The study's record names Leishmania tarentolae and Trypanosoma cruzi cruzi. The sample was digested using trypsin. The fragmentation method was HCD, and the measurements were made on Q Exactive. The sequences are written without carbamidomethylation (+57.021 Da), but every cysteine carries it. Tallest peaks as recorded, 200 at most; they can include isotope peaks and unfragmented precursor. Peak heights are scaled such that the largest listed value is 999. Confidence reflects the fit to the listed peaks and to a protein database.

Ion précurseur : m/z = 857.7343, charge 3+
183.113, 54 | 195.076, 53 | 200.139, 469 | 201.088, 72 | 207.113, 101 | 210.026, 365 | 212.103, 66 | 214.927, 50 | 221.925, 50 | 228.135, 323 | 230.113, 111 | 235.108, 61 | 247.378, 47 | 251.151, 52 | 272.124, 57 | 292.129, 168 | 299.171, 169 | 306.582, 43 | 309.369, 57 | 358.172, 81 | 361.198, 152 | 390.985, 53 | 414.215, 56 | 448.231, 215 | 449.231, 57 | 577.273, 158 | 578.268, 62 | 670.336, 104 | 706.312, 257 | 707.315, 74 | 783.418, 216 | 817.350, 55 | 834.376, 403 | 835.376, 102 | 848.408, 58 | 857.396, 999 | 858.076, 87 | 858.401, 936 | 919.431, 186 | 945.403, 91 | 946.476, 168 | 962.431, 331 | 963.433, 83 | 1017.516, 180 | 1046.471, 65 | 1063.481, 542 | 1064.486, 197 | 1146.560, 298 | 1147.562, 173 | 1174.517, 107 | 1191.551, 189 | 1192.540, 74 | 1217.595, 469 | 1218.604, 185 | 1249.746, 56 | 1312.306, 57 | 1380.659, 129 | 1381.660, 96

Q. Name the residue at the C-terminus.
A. Arginine (R).

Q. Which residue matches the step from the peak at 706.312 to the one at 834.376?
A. The match is glutamine (Q): gap 128.064, residue mass 128.059.

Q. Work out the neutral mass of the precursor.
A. 2570.181 Da; that is (m/z − 1.00728) times 3.

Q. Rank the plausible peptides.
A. NLAAYHLYAEAYQTQQEESWR
Conf.: high

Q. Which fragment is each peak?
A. 200.139: a2 | 201.088: internal AE | 207.113: internal AY-CO | 212.103: internal QT-H2O | 228.135: b2 | 230.113: internal QT | 235.108: internal AY | 251.151: internal HL | 272.124: internal AEA | 292.129: internal YQ | 299.171: b3 | 358.172: internal QTQ | 361.198: y2 | 414.215: internal YHL | 448.231: y3 | 449.231: y3 iso1 | 577.273: y4 | 670.336: b6 | 706.312: y5 | 707.315: y5 iso1 | 783.418: b7 | 817.350: y6-NH3 | 834.376: y6 | 835.376: y6 iso1 | 945.403: y7-NH3 | 946.476: b8 | 962.431: y7 | 963.433: y7 iso1 | 1017.516: b9 | 1063.481: y8 | 1064.486: y8 iso1 | 1146.560: b10 | 1147.562: b10 iso1 | 1174.517: y9-NH3 | 1191.551: y9 | 1217.595: b11 | 1218.604: b11 iso1 | 1380.659: b12 | 1381.660: b12 iso1

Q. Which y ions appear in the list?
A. y2, y3, y4, y5, y6, y7, y8 and y9.